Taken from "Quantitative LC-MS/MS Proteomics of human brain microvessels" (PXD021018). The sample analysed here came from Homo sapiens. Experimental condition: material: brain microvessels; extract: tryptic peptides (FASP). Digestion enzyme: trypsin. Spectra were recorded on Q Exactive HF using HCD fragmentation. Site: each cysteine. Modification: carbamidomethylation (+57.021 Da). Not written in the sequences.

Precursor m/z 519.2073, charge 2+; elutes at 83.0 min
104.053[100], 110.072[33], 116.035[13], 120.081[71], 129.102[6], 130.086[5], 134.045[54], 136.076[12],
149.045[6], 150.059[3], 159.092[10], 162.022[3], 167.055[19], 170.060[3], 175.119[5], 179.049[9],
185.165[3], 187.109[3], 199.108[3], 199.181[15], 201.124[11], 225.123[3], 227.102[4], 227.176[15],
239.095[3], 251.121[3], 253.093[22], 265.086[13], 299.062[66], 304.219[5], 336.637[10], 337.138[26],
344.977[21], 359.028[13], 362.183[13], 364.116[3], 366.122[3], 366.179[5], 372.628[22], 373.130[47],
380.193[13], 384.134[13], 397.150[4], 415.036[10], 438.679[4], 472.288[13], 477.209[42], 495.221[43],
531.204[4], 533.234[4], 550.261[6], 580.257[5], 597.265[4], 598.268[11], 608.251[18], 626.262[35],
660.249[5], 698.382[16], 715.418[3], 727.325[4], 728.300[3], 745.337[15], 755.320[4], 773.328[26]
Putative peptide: ELHDMFMD [firm, 98%]
Molecular formula: C44H64N10O15S2; Calculated monoisotopic mass: 1036.3994 Da; Precursor mass error: +0.6 ppm; Bonds covered: 5 of 7; Precursor neutral mass: 1036.400 Da; Cleavage: one end was not made by the enzyme; Residues the ladder does not order: E1-H3
Assigned peaks:
104.053 → imm. M
120.081 → imm. F
134.045 → y1+
495.221 → b4+
477.209 → b4-H2O+
626.262 → b5+
110.072 → imm. H
773.328 → b6+
253.093 → HD internal
608.251 → b5-H2O+
745.337 → a6+
116.035 → y1-H2O+
265.086 → y2+
362.183 → b3-H2O+
384.134 → HDM internal
380.193 → b3+
598.268 → a5+
366.179 → LHD internal
755.320 → b6-H2O+
531.204 → HDMF internal
225.123 → b2-H2O+